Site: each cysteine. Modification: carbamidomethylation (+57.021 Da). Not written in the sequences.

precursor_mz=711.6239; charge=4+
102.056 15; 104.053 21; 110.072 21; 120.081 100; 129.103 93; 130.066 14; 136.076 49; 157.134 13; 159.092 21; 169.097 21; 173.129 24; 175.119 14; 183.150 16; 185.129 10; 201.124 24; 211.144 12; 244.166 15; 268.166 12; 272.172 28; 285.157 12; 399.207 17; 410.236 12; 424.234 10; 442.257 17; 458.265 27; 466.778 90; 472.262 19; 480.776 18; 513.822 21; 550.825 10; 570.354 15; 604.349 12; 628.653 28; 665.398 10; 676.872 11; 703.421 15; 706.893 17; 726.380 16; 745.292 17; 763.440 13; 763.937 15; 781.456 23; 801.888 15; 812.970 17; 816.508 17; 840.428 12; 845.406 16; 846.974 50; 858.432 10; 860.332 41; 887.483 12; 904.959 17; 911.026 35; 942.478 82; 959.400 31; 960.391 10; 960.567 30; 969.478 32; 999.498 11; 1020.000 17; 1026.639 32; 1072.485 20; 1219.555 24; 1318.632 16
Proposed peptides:
* RVWKNYLPAINGIVFLVDCADHSR - very high, 99%
Modifications: only the fixed ones; Formula: C129H199N37O34S; Precursor mass error: -1.3 ppm; Protein: Small COPII coat GTPase SAR1A (SAR1A, Q9NR31); Position in protein: 84-107; Organism: Homo sapiens; Precursor neutral mass: 2842.466 Da; Order not fixed by the main ion series: R1-W3, N5-Y6, P8-A9, N11-G12, D18-D21, H22-S23
What each peak is:
110.072: Imm-H
120.081: b2-NH3++
136.076: Imm-Y
157.134: int AI-CO
159.092: Imm-W
169.097: int PA
175.119: y1
183.150: int LP-CO
185.129: int AI
211.144: int LP
285.157: int ING
399.207: y3
424.234: b6++
442.257: b3
472.262: b7-NH3++
480.776: b7++
570.354: b4
628.653: y17+++
706.893: b12++
763.440: b13++
763.937: b13++ isotope
801.888: y14++
812.970: b14++
858.432: y15++
860.332: y7
942.478: y17++
959.400: y8
1072.485: y9
1219.555: y10
1318.632: y11

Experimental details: Sample origin: Homo sapiens. This is a methods study that refines preparation of the anti-K-GG (di-glycine remnant) antibody for routine enrichment and quantification of ubiquitination sites. Triple-SILAC Jurkat cells were left untreated or treated with the proteasome inhibitor MG132 or the deubiquitinase inhibitor PR-619, K-GG enriched and fractionated by basic reversed-phase chromatography. Separate runs titrate the protein input amount and the amount of crosslinked antibody. Recorded for this sample: extract: K-GG peptide immunoprecipitation. Protease: trypsin. Fragmentation: HCD.